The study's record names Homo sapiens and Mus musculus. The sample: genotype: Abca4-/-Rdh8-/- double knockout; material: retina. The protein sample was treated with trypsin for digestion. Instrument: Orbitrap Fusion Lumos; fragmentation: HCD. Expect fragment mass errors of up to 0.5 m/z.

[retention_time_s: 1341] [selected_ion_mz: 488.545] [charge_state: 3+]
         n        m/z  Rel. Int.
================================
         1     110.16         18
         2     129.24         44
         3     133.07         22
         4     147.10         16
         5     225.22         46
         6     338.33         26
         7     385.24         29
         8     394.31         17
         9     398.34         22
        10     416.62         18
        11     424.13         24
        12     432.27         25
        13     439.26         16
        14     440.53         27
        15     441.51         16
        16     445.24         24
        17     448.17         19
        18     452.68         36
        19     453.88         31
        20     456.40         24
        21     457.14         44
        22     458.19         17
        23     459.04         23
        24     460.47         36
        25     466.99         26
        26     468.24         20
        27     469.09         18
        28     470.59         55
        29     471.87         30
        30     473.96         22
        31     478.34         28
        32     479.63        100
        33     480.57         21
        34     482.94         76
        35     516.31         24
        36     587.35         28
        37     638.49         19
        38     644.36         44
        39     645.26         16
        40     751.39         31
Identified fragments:
- 482.94: precursor-H2O+++
- 644.36: y6
- 129.24: b3++ or y1-H2O
- 385.24: y3
- 587.35: y5
- 516.31: y4
- 110.16: immonium H
- 439.26: b8++
- 645.26: y6 M+1
- 147.10: y1
Assignment: KGAC(+57.02)ENC(+57.02)GAMTHK
Confidence: almost certain, 99%
Other contenders: none
Elemental formula: C56H94N20O20S3; Monoisotopic mass: 1462.6115 Da; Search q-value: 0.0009; Observed mass: 1462.613 Da